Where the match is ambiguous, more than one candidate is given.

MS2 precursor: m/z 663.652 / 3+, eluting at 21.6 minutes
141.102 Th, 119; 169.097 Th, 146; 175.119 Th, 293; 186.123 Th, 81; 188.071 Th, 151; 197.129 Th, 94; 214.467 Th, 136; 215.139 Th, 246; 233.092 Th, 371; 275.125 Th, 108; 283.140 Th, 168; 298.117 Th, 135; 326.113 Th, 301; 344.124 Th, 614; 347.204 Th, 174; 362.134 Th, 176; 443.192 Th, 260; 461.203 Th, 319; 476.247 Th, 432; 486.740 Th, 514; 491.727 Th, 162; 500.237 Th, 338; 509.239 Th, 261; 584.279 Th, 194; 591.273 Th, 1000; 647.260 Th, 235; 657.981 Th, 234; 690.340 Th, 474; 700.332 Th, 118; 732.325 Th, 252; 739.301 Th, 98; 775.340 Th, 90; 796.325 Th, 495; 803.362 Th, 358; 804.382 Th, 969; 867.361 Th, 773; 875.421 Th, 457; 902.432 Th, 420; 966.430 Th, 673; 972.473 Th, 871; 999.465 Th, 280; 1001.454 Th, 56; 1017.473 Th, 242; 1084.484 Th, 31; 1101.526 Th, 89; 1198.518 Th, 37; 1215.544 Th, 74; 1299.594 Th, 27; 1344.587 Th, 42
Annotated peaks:
175.119,y1
347.204,y3
476.247,y4
591.273,y5
690.340,y6
804.382,y7
875.421,y8
972.473,y9
486.740,y9^2
1101.526,y10
1215.544,y11
1344.587,y12
1017.473,b8
509.239,b8^2
1299.594,b11
1084.484,y10-17
1198.518,y11-17
732.325,y13-18^2
999.465,b8-18
500.237,b8-18^2
584.279,b10-18^2
215.139,a2
657.981,parent-17^3
141.102,int PA-28
169.097,int PA
275.125,int HH
283.140,int PAN
Candidate peptides: {"ELKHHENEPANVDEATR": "99%"}
Mods: none; Calculated mass: 1987.9348 Da; Matched intensity: 57%; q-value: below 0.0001; Organism: Mus musculus

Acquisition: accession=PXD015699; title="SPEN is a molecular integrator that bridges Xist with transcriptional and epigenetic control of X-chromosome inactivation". Species: Mus musculus. Conditions of this sample: material: nuclear extract; extract: GFP-trap immunoprecipitate. enzyme=trypsin. Instrument: Q Exactive HF-X (fragmentation by HCD).